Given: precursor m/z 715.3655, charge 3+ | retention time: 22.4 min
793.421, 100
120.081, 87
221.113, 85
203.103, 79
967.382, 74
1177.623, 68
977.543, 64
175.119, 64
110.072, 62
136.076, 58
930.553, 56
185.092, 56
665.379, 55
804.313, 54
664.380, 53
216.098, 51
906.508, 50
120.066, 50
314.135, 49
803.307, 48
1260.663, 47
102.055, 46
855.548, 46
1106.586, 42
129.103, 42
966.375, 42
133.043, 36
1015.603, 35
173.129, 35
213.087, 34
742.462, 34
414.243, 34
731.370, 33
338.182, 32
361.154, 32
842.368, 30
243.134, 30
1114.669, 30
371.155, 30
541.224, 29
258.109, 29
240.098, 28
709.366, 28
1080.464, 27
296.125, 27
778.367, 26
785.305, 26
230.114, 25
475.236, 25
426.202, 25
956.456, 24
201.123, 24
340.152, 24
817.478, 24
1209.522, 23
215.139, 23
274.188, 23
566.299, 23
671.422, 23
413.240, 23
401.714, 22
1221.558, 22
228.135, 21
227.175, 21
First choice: QEVLNVHM(ox)AEAIENYLVR
Chance of being right: 0.99
Other candidates: none in contention
Modified residues: oxidation on M8 | Formula: C93H150N26O30S | Explained intensity: 36% | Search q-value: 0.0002 | Species: Vibrio cholerae
Annotation: {"175.119": "y1", "274.188": "y2", "664.380": "y5", "793.421": "y6", "906.508": "y7", "977.543": "y8", "1106.586": "y9", "1177.623": "y10", "731.370": "y12²⁺", "258.109": "b2", "1260.663": "y11-CH4SO", "240.098": "b2-H2O", "340.152": "b3-NH3", "566.299": "b5-H2O", "401.714": "b7-H2O²⁺", "475.236": "b8-H2O²⁺", "1221.558": "b11-NH3", "230.114": "a2", "709.366": "precursor-H2O³⁺", "102.055": "Imm-E", "110.072": "Imm-H", "136.076": "Imm-Y"}

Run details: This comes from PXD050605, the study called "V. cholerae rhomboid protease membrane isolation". Derived from Vibrio cholerae O1 biovar El Tor str. N16961. The sample: strain: N16961; material: membrane fraction; fraction: gel band 10. The proteins had been digested by trypsin. The spectra were recorded on Orbitrap Fusion Lumos.